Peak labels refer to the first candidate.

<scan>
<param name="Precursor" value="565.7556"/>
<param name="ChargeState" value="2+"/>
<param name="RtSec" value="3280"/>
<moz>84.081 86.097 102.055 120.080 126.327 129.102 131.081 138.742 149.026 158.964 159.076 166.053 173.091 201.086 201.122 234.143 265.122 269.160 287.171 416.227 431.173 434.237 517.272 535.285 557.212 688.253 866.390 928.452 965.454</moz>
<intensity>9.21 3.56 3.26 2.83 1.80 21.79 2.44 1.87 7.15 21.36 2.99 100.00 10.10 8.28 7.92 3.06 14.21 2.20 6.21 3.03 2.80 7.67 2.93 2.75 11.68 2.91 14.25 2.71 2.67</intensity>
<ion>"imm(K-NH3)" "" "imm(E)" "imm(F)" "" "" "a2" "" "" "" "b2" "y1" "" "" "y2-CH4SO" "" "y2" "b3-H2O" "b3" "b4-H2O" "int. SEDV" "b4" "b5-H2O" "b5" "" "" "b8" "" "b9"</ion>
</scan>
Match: GTKFTSEDVM[+15.9949]
Assignment confidence: high
Other candidates: n/a
PTMs: oxidation on M10
Molecular formula: C47H75N11O19S
Monoisotopic mass: 1129.4961 Da
Bonds covered: 6 of 9
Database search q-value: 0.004
Protein match: Large ribosomal subunit protein uL24z (RPL26A, P51414)
Residues: 133-142
Organism: Arabidopsis thaliana
Measured neutral mass: 1129.497 Da
Residues whose order the peaks leave open: G1-T2, S6-D8

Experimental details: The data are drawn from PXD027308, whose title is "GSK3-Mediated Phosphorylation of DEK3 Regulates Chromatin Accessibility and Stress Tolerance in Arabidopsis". Species: Arabidopsis thaliana. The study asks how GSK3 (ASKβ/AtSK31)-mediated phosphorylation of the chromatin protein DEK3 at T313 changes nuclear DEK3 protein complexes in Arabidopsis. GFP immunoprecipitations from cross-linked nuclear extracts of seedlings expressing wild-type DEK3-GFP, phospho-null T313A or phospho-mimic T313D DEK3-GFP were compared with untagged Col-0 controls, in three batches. The sample: material: seedling nuclei; time: 10 days old; genotype: DEK3 T313D-GFP (phospho-mimic); treatment: GFP immunoprecipitation; extract: anti-GFP pull-down of cross-linked nuclear extract. Cleaved with trypsin. Acquired on Q Exactive with HCD.